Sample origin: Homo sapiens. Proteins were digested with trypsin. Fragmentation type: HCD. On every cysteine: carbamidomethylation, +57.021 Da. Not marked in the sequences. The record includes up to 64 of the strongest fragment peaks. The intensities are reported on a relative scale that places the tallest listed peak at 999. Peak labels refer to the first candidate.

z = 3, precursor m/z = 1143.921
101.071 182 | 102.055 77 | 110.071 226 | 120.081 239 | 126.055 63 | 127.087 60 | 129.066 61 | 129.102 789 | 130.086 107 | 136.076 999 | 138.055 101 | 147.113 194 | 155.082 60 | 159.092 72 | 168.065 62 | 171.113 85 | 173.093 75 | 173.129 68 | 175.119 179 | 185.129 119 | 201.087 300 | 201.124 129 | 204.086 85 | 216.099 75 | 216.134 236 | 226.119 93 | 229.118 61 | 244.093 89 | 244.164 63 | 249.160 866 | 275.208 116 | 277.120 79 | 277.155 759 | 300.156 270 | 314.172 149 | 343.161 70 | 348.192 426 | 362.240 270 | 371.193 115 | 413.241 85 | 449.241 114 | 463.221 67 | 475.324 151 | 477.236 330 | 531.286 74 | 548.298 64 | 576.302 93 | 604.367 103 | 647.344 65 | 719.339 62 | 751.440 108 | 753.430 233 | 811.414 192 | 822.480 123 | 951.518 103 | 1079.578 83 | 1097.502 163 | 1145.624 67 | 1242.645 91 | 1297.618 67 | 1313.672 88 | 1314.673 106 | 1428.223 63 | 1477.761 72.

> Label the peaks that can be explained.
{"imm(Q)": 101.071, "imm(E)": 102.055, "imm(F)": 120.081, "int. AG": 129.066, "y(1)-H2O": 129.102, "y(1)-NH3": 130.086, "imm(Y)": 136.076, "y(1)": 147.113, "int. VA": 171.113, "int. AE-CO": 173.093, "int. IS-CO": 173.129, "int. LA": 185.129, "int. AE": 201.087, "int. IS": 201.124, "int. QS": 216.099, "int. SK": 216.134, "int. EV": 229.118, "int. DQ": 244.093, "a(2)": 249.160, "y(2)": 275.208, "int. FE": 277.120, "b(2)": 277.155, "int. AEV": 300.156, "int. LAE": 314.172, "int. VDQ": 343.161, "b(3)": 348.192, "y(3)": 362.240, "int. AEVA": 371.193, "int. LAEV": 413.241, "a(4)": 449.241, "y(4)": 475.324, "b(4)": 477.236, "y(9)-H2O++": 531.286, "b(5)": 576.302, "y(5)": 604.367, "b(6)": 647.344, "y(6)": 751.440, "y(7)": 822.480, "y(8)": 951.518, "y(9)": 1079.578, "y(10)": 1242.645, "y(11)": 1313.672, "y(11) isotope": 1314.673}

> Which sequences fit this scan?
YLAEVAAGDDKKGIVDQSQQAYQEAFEISKK
Confidence: 0.90

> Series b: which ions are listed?
b2, b3, b4, b5 and b6.

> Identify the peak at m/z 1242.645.
m/z: 1242.645 | Ion: y(10) | Description: the last 10 residues (YQEAFEISKK), charge 1+

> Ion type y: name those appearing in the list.
y1, y2, y3, y4, y5, y6, y7, y8, y9, y10 and y11.